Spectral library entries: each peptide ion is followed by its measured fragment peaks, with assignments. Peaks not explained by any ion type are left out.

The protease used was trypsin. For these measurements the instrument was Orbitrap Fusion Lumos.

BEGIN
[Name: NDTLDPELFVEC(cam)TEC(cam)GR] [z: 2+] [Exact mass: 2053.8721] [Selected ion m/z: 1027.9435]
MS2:
120.080,4 = Imm-F
158.093,2 = y1-NH3
175.119,6 = y1
187.144,5 = int TL-CO
189.087,2 = int DT-CO
199.107,6 = int PE-CO
202.082,5 = a2
212.066,5 = b2-H2O
213.050,3 = b2-NH3
215.138,3 = int TL
217.082,3 = int DT
227.102,19 = int PE
229.118,2 = int LD
230.077,30 = b2
232.141,3 = y2
303.129,2 = a3
312.154,6 = int DTL-H2O
313.114,28 = b3-H2O
314.097,4 = b3-NH3
330.164,7 = int DTL
331.125,15 = b3
340.187,12 = int PEL
342.130,5 = int DPE
375.142,2 = y3-NH3
392.172,10 = y3
426.198,4 = b4-H2O
427.182,2 = b4-NH3
445.193,2 = int DTLD
487.256,9 = int PELF
521.214,4 = y4
541.220,4 = b5-H2O
559.235,4 = b5
622.262,4 = y5
715.361,2 = int PELFVE
782.291,19 = y6
893.322,2 = y7-H2O
911.333,34 = y7
1010.399,36 = y8
1157.471,47 = y9
1270.553,20 = y10
1382.579,2 = y11-NH3
1399.606,7 = y11
1479.632,2 = y12-NH3
1496.648,100 = y12
1611.682,11 = y13
END
Confidence: confident

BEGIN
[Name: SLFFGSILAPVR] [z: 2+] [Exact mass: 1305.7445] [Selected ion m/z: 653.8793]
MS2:
120.081,54 = Imm-F
157.133,1 = int LA-CO
173.128,44 = a2
175.119,10 = y1
185.128,1 = int LA
197.129,1 = int PV
201.123,33 = b2
205.097,1 = int FG
233.165,2 = int LF-CO
240.135,2 = int GSI-H2O
258.145,1 = int GSI
261.158,3 = int LF
267.149,21 = int FF-CO
274.117,3 = int FGS-H2O
292.129,2 = int FGS
295.144,8 = int FF
330.180,3 = b3-H2O
348.191,18 = b3
352.164,3 = int FFG
354.213,11 = y3-NH3
371.239,18 = y3
405.214,2 = int FGSI
425.251,3 = y4-NH3
439.196,1 = int FFGS
442.275,27 = y4
534.269,3 = b5-H2O
555.360,39 = y5
621.302,2 = b6-H2O
668.443,15 = y6
734.387,1 = b7-H2O
755.476,22 = y7
794.480,5 = y8-H2O
812.497,100 = y8
941.554,3 = y9-H2O
959.566,79 = y9
1106.633,33 = y10
END
Confidence: confident

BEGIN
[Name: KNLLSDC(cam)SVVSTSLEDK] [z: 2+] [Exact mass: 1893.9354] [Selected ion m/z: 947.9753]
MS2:
101.107,11 = a1
129.102,93 = y1-H2O
130.086,14 = y1-NH3
147.112,33 = y1
200.139,29 = int NL-CO
226.118,39 = b2-NH3
228.134,20 = int NL
243.144,16 = b2
262.140,60 = y2
338.218,28 = b3-H2O
339.202,16 = b3-NH3
356.228,30 = b3
373.169,27 = y3-H2O
391.183,33 = y3
441.319,14 = a4
469.314,24 = b4
504.262,16 = y4
591.298,34 = y5
692.352,22 = y6
779.375,100 = y7
878.442,42 = y8
1017.500,49 = b9
1426.640,36 = y13
END
Confidence: confident

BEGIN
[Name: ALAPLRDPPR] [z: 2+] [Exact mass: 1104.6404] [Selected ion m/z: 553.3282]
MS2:
157.133,3 = a2
175.119,15 = y1
185.129,4 = b2
272.171,1 = y2
351.213,6 = y3-H2O
352.200,2 = y3-NH3
369.223,86 = y3
482.273,1 = int PLRD
622.407,1 = b6
737.429,100 = b7
833.463,8 = y7-NH3
904.503,4 = y8-NH3
1105.650,39 = precursor
END
Confidence: confident

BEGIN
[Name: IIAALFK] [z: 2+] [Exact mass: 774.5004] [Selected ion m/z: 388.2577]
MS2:
101.107,2 = Imm-K
115.086,4 = int AA-CO
120.081,25 = Imm-F
129.102,27 = y1-H2O
130.086,12 = y1-NH3
143.081,10 = int AA
147.113,35 = y1
157.133,5 = int IA-CO
185.128,18 = int IA
199.180,100 = a2
227.175,14 = b2
233.165,13 = int LF-CO
256.165,93 = int IAA
261.159,5 = int LF
276.171,13 = y2-H2O
294.181,95 = y2
298.211,3 = b3
332.198,5 = int ALF
341.255,7 = a4
369.251,6 = b4
403.232,11 = int AALF
407.265,25 = y3
478.302,20 = y4
549.339,91 = y5
662.423,30 = y6
END
Confidence: confident

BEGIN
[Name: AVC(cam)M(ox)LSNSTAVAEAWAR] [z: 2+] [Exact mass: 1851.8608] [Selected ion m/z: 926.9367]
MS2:
104.053,3 = Imm-M
133.043,40 = Imm-C(cam)
143.118,10 = a2
159.091,3 = Imm-W
171.113,11 = b2
175.119,16 = y1
229.131,2 = y2-NH3
242.150,3 = int AVA
246.155,6 = y2
303.147,5 = a3
331.143,100 = b3
432.233,8 = y3
458.199,4 = int AEAW
503.271,27 = y4
632.316,10 = y5
685.336,4 = y6-H2O
703.349,28 = y6
802.418,18 = y7
873.453,22 = y8
974.503,42 = y9
END
Confidence: confident